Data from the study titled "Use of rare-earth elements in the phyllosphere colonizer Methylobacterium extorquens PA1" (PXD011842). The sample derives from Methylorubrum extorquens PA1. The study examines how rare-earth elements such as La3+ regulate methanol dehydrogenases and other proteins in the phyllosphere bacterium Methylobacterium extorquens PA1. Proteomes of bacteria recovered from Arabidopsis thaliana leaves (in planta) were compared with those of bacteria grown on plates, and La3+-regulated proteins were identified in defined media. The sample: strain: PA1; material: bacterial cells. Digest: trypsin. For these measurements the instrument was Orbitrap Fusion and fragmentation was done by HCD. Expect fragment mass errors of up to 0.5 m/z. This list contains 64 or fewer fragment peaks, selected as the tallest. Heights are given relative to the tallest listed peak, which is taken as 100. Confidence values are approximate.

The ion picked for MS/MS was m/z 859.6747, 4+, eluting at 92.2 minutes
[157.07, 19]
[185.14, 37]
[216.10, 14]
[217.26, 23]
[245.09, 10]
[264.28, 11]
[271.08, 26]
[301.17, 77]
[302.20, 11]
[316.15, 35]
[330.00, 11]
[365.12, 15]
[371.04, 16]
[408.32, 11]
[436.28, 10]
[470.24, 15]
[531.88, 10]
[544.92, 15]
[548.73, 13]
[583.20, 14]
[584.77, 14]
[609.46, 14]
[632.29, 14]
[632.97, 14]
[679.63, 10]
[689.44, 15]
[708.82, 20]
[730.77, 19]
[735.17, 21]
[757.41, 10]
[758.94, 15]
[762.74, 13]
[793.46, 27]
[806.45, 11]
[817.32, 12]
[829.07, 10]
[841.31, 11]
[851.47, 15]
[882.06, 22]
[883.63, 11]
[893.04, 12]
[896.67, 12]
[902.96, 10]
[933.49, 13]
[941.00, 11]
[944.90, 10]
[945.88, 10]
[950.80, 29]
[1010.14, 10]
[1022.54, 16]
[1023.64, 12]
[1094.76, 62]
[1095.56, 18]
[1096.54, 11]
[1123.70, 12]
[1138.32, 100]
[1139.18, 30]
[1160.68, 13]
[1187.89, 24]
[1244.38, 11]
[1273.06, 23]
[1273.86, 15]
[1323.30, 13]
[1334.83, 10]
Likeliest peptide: IAMIGSGYVGLVSGAC(cam)LADFGHEVVC(cam)IDKDPGK
Certainty: 90%
Other possibilities: -
Modifications: carbamidomethylation on C16 and carbamidomethylation on C26
Calculated monoisotopic mass: 3434.6673 Da
Bonds covered: 10 of 32
Measured neutral mass: 3434.670 Da
Residues whose order the peaks leave open: I1-A2, I4-Y8, G14-C16, L17-D30, P31-K33
Fragment assignments: 157.07 a2; 185.14 b2; 301.17 y3; 316.15 b3; 793.46 b8; 882.06 y25+++; 950.80 y17++; 1094.76 y20++; 1138.32 y21++; 1187.89 y22++; 1244.38 y23++; 1273.06 y24++